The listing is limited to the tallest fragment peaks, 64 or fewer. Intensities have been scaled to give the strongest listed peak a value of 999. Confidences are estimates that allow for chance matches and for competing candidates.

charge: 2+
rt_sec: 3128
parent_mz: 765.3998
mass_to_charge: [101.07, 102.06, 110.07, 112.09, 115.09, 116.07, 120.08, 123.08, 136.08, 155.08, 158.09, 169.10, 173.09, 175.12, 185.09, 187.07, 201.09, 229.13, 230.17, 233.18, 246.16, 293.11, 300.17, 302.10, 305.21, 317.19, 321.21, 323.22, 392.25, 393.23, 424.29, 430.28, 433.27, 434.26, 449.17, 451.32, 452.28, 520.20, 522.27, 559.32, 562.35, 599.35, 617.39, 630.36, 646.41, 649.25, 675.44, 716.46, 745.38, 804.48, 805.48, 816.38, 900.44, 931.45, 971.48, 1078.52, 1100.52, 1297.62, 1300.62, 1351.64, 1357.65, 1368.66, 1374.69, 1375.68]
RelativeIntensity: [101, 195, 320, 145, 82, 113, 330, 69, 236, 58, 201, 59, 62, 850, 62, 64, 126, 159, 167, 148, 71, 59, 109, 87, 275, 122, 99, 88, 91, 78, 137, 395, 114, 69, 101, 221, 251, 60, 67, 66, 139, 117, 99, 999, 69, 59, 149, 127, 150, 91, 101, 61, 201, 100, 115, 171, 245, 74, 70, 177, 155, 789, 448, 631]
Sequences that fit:
* (+304.21)-FFGEDAEIAAR (99%)
PTMs: a TMTpro tag on the N-terminus
Chemical formula: C63[13C]7H105N15[15N]2O21
Precursor mass error: +0.3 ppm
Backbone bonds with an ion: 9 of 10
Organism: Homo sapiens
Neutral mass: 1528.785 Da
What each peak is: y1+ = 175.12, y2+ = 246.16, y3+ = 317.19, y4+ = 430.28, y5+ = 559.32, y6+ = 630.36, y7+ = 745.38, y9+ = 931.45, y10+ = 1078.52, b1+ = 452.28, b2+ = 599.35, b5+ = 900.44, b6+ = 971.48, b7+ = 1100.52, y1-NH3+ = 158.09, y2-NH3+ = 229.13, y3-NH3+ = 300.17, a1+ = 424.29, AE-CO internal = 173.09, GE internal = 187.07, AE internal = 201.09, GED internal = 302.10, FGED internal = 449.17, E immonium = 102.06, R-NH3 immonium = 112.09, F immonium = 120.08, whole tag = 305.21
Likely co-fragmented peptide: (+304.21)-QLAVYEEFAR/2 at m/z 765.42, with y3+ = 393.23, y4+ = 522.27, b3+ = 617.39, b4+ = 716.46

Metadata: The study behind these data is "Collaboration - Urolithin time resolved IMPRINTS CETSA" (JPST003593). Species of origin: Homo sapiens. Sample details: strain: HEK293; material: cells; fraction: 8. The protein sample was treated with trypsin for digestion. Precursors were fragmented using HCD; instrument: Q Exactive.